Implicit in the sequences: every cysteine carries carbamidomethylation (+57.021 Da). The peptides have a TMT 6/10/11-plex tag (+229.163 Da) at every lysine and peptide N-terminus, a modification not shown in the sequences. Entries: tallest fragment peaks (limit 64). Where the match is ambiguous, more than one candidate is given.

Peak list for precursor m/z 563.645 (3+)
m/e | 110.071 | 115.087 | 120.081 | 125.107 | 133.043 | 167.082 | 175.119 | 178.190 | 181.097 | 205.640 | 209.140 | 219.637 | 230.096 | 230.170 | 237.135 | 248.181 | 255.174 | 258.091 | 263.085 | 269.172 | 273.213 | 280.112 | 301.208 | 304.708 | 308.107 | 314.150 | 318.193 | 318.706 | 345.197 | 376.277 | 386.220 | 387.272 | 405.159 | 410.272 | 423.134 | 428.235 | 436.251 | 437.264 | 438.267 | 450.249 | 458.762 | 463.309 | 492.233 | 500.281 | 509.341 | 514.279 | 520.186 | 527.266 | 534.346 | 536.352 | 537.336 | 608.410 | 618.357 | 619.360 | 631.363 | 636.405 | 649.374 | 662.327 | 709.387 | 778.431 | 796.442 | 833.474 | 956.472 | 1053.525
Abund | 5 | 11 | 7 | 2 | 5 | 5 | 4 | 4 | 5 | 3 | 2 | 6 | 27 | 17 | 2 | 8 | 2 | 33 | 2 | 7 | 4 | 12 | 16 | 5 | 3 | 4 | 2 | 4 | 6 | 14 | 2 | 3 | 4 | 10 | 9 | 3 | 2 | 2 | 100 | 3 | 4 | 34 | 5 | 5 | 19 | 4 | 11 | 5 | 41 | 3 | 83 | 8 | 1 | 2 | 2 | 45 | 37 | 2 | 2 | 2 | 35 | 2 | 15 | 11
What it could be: {"AHVVPCFDASK": "near certain"}
Mods: only the fixed ones
Elemental formula: C70[13C]8H123N17[15N]2O20S
Theoretical neutral mass: 1687.9122 Da
Share of listed intensity explained: 85%
Species: Homo sapiens
Precursor neutral mass: 1687.913 Da
Residues whose order the peaks leave open: none
Peak identities: 110.071 immonium H, 120.081 immonium F, 133.043 immonium C(cam), 209.140 int HV-CO, 219.637 b2++, 230.096 int PC-CO, 230.170 intact tag, 237.135 int HV, 258.091 int PC, 269.172 b3++, 273.213 a1, 280.112 int CF-CO, 301.208 b1, 308.107 int CF, 318.706 b4++, 376.277 y1, 405.159 int PCF, 410.272 a2, 423.134 int CFD, 438.267 b2, 463.309 y2, 509.341 a3, 520.186 int PCFD, 527.266 y7++, 534.346 y3, 537.336 b3, 608.410 a4, 631.363 y4-H2O, 636.405 b4, 649.374 y4, 778.431 y5-H2O, 796.442 y5, 956.472 y6, 1053.525 y7

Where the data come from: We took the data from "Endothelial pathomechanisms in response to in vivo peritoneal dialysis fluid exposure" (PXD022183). organism=Homo sapiens. Micro-dissected arteriolar rings lysed in urea/thiourea/CHAPS buffer, FASP tryptic digestion, TMT 10-plex labelling, pooled, high-pH reverse-phase offline fractionation, low-pH nano-LC-MS/MS with data-dependent top-15 HCD on Orbitrap. Proteolytic enzyme: trypsin. Note that the data were acquired on Q Exactive with HCD fragmentation.